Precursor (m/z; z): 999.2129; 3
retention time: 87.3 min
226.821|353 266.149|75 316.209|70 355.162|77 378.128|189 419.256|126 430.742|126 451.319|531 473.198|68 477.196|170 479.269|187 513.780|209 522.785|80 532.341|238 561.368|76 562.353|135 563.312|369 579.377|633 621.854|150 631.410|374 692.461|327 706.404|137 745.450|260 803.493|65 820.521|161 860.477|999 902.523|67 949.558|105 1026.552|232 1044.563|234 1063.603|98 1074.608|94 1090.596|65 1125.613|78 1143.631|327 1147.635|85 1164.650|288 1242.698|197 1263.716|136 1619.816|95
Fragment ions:
* 378.128 = internal FDD
* 419.256 = b1
* 451.319 = y1
* 473.198 = internal TNEQ
* 477.196 = internal VFDD
* 532.341 = b2
* 561.368 = y2-H2O
* 562.353 = y2-NH3
* 579.377 = y2
* 631.410 = b3
* 692.461 = y3
* 745.450 = b4
* 803.493 = y4-NH3
* 820.521 = y4
* 860.477 = b5
* 949.558 = y5
* 1026.552 = b7-H2O
* 1044.563 = b7
* 1063.603 = y6
* 1125.613 = b8-H2O
* 1143.631 = b8
* 1147.635 = y7-NH3
* 1164.650 = y7
* 1242.698 = b9
* 1263.716 = y8
* 1619.816 = b12
Match: (+304.21)-NIVNDPSVVFDDIVTNEQIQK(+304.21)
Estimated confidence: 0.99
Mods: a TMTpro tag on the N-terminus and a TMTpro tag on K21; Measured neutral mass: 2994.617 Da; Residues whose order the peaks leave open: P6-S7, F10-D12

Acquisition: Digest: trypsin. Spectra were acquired on Orbitrap Fusion Lumos.